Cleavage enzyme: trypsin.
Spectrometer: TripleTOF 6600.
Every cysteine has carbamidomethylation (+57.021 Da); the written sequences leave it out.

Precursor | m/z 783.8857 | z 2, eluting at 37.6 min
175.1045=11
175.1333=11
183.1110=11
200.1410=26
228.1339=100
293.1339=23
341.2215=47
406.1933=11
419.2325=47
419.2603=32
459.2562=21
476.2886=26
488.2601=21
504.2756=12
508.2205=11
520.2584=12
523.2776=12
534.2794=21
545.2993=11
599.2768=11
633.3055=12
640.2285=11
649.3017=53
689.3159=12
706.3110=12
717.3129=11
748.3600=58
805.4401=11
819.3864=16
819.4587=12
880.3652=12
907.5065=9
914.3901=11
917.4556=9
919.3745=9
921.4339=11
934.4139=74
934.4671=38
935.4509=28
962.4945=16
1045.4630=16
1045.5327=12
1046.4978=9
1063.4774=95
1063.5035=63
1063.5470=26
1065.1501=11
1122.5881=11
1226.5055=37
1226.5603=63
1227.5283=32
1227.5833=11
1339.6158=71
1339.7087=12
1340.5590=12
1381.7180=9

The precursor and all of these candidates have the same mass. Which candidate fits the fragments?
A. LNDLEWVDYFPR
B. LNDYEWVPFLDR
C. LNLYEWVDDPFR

Option C: LNLYEWVDDPFR.

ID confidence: high
Ions assigned:
* 419.2325 = y3
* 649.3017 = y5
* 748.3600 = y6
* 1063.4774 = y8
* 1226.5603 = y9
* 1339.6158 = y10
* 228.1339 = b2
* 341.2215 = b3
* 504.2756 = b4
* 1045.4630 = y8-H2O
* 1227.5833 = b10-H2O
* 200.1410 = a2
* 476.2886 = a4
* 406.1933 = LYE internal